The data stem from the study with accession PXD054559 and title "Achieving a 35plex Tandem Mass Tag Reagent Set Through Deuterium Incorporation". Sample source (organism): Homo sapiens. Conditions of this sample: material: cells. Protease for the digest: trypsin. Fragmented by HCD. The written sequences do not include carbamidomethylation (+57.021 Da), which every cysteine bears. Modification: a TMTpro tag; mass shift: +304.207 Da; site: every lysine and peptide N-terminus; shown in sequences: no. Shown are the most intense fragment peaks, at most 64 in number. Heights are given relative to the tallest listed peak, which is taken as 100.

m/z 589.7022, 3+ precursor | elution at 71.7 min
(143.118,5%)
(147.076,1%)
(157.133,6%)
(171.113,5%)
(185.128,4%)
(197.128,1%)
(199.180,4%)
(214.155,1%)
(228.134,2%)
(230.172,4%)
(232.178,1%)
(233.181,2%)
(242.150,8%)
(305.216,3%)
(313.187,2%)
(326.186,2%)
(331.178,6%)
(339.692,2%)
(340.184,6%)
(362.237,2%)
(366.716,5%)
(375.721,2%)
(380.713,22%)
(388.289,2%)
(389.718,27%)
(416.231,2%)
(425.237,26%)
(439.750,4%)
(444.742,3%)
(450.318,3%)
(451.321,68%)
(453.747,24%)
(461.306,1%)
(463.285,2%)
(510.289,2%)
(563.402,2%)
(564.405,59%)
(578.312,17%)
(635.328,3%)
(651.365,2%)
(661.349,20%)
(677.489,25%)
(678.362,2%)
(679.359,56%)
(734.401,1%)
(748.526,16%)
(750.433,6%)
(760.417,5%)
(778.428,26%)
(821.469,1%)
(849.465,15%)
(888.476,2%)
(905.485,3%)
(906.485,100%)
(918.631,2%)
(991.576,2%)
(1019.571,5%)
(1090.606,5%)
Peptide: GTDTVAGLALIK, probability 0.99
Calculated monoisotopic mass: 1766.0799 Da | Mass error: +2.8 ppm | Backbone bonds with an ion: 11 of 11 | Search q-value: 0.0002 | Source protein: Nicotinamide phosphoribosyltransferase (NAMPT, P43490) | Taxon: Homo sapiens | Measured neutral mass: 1766.085 Da | Stretches of unproven order: none
Identified fragments: 143.118 internal-VA-CO; 157.133 internal-LA-CO; 171.113 internal-VA; 185.128 internal-LA; 228.134 internal-VAG; 242.150 internal-AGL; 305.216 cleaved tag; 313.187 internal-AGLA; 362.237 b1; 451.321 y1; 463.285 b2; 564.405 y2; 578.312 b3; 651.365 a4; 661.349 b4-H2O; 677.489 y3; 679.359 b4; 748.526 y4; 750.433 a5; 760.417 b5-H2O; 778.428 b5; 821.469 a6; 849.465 b6; 888.476 b7-H2O; 906.485 b7; 918.631 y6; 991.576 a8; 1019.571 b8; 1090.606 b9